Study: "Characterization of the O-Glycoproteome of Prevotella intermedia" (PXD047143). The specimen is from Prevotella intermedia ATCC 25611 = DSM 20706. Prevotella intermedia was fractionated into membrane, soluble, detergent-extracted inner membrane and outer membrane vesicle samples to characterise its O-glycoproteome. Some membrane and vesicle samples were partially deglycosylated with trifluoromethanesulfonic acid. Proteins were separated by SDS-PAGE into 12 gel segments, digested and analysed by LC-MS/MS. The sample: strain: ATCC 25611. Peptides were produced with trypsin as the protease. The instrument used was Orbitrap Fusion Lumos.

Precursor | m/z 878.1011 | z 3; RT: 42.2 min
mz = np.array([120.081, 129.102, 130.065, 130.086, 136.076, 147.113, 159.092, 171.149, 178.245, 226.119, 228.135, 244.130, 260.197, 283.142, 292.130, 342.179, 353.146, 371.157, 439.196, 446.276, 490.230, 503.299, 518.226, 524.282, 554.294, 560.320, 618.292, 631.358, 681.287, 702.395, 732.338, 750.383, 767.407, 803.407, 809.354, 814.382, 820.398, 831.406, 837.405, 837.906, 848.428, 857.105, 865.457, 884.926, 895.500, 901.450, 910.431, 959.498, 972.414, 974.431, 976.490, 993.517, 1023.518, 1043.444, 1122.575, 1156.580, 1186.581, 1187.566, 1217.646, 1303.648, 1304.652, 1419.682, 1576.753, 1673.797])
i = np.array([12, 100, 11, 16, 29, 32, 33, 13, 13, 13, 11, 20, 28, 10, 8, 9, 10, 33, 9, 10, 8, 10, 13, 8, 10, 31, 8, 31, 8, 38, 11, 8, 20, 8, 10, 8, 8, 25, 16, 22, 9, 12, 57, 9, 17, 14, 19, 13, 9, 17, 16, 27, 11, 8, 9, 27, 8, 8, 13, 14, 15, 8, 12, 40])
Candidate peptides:
1) KN[+0.9840]M[+15.9949]NLNVKPGTDFYQYAAGGWLK - tentative
2) KNM[+15.9949]N[+0.9840]LNVKPGTDFYQYAAGGWLK - speculative
These differ only in where the modification sits.
Precursor neutral mass: 2631.281 Da
Fragment ions under the best match:
129.102  y1-H2O
865.457  y8
1673.797  y15
702.395  y7
159.092  W immonium
371.157  internal PGTD
147.113  y1
631.358  y6
560.320  y5
136.076  Y immonium
260.197  y2
993.517  y9
1156.580  y10
831.406  b7
837.906  y15(2+) isotope
767.407  b7-CH4SO
244.130  b2
895.500  b8-CH4SO
130.086  y1-NH3
837.405  y15(2+)
976.490  y9-NH3
1304.652  y11 isotope
901.450  y16(2+)
1303.648  y11
959.498  b8
226.119  b2-H2O
518.226  internal PGTDF
1576.753  y14
120.081  F immonium
732.338  b6
228.135  internal NL
503.299  y4
446.276  y3
554.294  b5-CH4SO
439.196  internal FYQ
342.179  internal NLN
848.428  y8-NH3
820.398  b14(2+)
292.130  internal YQ
618.292  b5
814.382  b7-NH3
1186.581  y21-NH3(2+)
681.287  internal PGTDFY
803.407  a7